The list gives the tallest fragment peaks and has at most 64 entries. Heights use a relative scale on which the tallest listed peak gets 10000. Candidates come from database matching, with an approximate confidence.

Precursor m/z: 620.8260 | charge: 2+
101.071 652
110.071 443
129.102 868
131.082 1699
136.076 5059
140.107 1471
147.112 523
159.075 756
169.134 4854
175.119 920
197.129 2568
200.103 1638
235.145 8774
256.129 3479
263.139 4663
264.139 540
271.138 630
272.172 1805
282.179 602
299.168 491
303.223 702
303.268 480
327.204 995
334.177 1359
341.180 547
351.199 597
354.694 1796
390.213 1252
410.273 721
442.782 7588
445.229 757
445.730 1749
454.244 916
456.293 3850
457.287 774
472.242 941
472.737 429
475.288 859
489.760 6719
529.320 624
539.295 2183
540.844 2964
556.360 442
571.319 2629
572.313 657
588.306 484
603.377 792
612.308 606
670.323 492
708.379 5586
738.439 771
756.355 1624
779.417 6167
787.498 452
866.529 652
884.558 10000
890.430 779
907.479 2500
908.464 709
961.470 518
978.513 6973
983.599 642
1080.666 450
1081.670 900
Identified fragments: 101.07 (imm. Q), 110.07 (imm. H), 136.08 (imm. Y), 175.12 (y1), 200.10 (int AQ), 235.15 (a2), 263.14 (b2), 272.17 (y2), 334.18 (b3), 354.69 (y5^2), 390.21 (y6^2), 445.73 (y7-NH3^2), 454.24 (y7^2), 456.29 (y3), 489.76 (y8^2), 539.30 (y9^2), 571.32 (y4), 612.31 (precursor-NH3^2), 708.38 (y5), 779.42 (y6), 907.48 (y7), 978.51 (y8)
Assignment: YVAQAHDK(prop)PR
Estimated probability: 0.90
Other contenders: none found
Chemical formula: C55H85N17O16
Monoisotopic mass: 1239.6360 Da
Precursor error: +1.1 ppm
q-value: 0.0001
Taxon: Homo sapiens
Order not shown by the fragments: none

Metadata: Origin (species): Homo sapiens. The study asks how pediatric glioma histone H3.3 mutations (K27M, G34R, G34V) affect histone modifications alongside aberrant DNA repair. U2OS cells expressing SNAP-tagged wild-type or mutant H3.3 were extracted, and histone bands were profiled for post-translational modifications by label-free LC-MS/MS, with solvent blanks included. Digestion: trypsin. How were the spectra acquired? On Q Exactive HF, using HCD.